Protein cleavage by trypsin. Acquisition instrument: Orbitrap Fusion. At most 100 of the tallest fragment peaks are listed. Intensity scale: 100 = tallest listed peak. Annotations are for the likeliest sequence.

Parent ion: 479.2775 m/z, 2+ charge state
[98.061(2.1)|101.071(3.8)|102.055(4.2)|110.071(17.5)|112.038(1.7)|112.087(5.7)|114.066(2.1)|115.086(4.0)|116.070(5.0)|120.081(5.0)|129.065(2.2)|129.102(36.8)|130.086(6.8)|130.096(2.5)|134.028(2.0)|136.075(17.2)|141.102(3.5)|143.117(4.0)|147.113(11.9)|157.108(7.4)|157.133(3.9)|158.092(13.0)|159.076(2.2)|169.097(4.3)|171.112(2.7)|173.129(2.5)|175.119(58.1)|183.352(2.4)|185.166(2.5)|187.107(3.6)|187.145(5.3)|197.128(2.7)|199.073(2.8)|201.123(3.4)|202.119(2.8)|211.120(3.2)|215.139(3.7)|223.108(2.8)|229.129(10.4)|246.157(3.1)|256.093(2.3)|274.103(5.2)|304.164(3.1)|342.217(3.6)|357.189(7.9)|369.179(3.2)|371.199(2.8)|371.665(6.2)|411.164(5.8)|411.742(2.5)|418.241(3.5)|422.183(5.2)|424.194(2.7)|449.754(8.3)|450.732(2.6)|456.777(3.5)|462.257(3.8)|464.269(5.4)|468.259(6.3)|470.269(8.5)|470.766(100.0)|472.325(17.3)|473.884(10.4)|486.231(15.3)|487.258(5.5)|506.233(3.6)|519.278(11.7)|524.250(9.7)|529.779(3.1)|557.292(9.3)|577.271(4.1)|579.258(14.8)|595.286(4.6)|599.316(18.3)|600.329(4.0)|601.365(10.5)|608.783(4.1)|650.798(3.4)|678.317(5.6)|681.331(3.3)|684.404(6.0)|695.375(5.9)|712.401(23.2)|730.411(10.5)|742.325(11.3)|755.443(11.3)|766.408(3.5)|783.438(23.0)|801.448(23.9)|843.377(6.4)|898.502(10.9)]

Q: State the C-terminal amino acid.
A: R = arginine.

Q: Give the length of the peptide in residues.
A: 8 residues in total.

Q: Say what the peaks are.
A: 175.119 [y1] | 246.157 [y2] | 472.325 [y4] | 601.365 [y5] | 730.411 [y6] | 801.448 [y7] | 357.189 [b3] | 486.231 [b4] | 599.316 [b5] | 712.401 [b6] | 783.438 [b7] | 157.108 [y1-H2O] | 158.092 [y1-NH3] | 229.129 [y2-NH3] | 342.217 [y3-NH3] | 211.120 [b2-NH3] | 695.375 [b6-NH3] | 766.408 [b7-NH3] | 684.404 [a6] | 755.443 [a7] | 470.269 [parent-H2O++] | 470.766 [parent-NH3++] | 102.055 [imm E] | 112.087 [imm R-NH3]

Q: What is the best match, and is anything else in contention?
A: RAEELLAR (confidence 99%)

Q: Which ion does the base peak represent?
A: m/z 470.766 corresponds to parent-NH3++, i.e. the whole peptide after loss of ammonia.

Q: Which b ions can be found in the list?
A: b3, b4, b5, b6 and b7.